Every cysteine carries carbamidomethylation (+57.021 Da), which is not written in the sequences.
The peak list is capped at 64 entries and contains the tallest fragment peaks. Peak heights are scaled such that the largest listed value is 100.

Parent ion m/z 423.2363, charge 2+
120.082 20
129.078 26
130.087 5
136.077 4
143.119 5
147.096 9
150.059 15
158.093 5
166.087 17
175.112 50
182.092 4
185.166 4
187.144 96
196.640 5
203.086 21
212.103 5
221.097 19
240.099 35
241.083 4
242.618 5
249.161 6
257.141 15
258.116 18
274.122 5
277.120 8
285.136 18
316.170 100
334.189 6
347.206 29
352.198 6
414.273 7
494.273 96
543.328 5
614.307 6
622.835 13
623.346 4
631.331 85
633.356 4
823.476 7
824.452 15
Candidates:
* TIHFTAR - strong
Error: +3.0 ppm | Matched intensity: 60% | Cleavages seen: 3 of 6 | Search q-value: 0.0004 | Source protein: UDP-N-acetylglucosamine 1-carboxyvinyltransferase (murA, Q57F97) | Position in protein: 80-86 | Organism: Brucella abortus | Measured neutral mass: 844.458 Da | Residues the ladder does not order: T1-I2, T5-R7
Peak assignments:
120.082,imm. F
158.093,y1-NH3
187.144,a2
257.141,int. HF-CO
285.136,int. HF
316.170,y5 2+
334.189,b3-H2O
347.206,y3
352.198,b3
494.273,y4
614.307,y5-NH3
631.331,y5

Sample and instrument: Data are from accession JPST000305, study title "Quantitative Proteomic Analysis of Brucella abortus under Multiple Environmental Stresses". The origin of the sample is Brucella abortus. Recorded for this sample: strain: 104-M; material: cells. The proteins underwent trypsin digestion. The mass spectrometer was Q Exactive.